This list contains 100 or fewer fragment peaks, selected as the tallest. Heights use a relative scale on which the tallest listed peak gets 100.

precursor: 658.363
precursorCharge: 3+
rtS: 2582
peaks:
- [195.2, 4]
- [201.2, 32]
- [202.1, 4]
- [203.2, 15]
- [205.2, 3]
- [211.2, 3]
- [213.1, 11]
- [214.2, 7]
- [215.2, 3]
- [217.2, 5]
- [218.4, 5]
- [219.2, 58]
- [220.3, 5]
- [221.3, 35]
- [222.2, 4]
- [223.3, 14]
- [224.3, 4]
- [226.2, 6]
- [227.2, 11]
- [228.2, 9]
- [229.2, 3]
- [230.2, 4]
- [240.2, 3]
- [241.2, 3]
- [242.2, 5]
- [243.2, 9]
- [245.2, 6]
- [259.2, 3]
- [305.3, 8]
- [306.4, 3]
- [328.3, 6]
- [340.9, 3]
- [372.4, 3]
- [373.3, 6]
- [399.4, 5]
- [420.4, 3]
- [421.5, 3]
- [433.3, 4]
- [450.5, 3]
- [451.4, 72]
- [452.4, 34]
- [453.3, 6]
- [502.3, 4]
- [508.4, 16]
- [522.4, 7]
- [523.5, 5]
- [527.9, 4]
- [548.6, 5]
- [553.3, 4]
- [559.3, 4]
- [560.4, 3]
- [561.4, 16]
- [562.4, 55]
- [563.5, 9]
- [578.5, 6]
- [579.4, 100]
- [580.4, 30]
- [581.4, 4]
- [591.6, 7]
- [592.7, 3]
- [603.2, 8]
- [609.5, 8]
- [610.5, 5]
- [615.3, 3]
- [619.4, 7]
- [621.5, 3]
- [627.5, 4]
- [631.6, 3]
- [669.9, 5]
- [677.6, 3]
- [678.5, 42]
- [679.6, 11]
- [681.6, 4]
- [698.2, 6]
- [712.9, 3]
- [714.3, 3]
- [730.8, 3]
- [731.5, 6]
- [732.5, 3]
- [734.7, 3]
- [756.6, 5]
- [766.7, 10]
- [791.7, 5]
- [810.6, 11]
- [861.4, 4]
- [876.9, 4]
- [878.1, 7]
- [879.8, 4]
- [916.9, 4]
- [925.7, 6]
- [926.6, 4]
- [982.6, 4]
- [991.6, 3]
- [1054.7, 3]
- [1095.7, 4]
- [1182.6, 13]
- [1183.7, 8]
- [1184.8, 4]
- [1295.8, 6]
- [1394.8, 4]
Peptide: [+304.2054]-FTQEDEQLVQK[+304.2054] (very strong)
Formula: C73[13C]14H141N21[15N]2O28; Matched intensity: 42%; Backbone bonds with an ion: 8 of 10; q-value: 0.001; From protein: NFX1-type zinc finger-containing protein 1 (Znfx1, Q7TP99); Measured neutral mass: 1972.067 Da
Fragment assignments: 433.3 = y1-H2O, 451.4 = y1, 561.4 = y2-H2O, 562.4 = y2-NH3, 563.5 = y2-NH3 13C, 579.4 = y2, 580.4 = y2 13C, 678.5 = y3, 679.6 = y3 13C, 681.6 = b3, 791.7 = y4, 810.6 = b4, 925.7 = b5, 926.6 = b5 13C, 1054.7 = b6, 1182.6 = b7, 1183.7 = b7 13C, 1295.8 = b8, 1394.8 = b9

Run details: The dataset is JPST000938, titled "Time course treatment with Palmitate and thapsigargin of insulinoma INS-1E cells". The sample was prepared from Rattus rattus. The proteins had been digested by trypsin. These are CID spectra acquired on LTQ Orbitrap Velos. The fragment scans are low resolution (about ±0.5 m/z).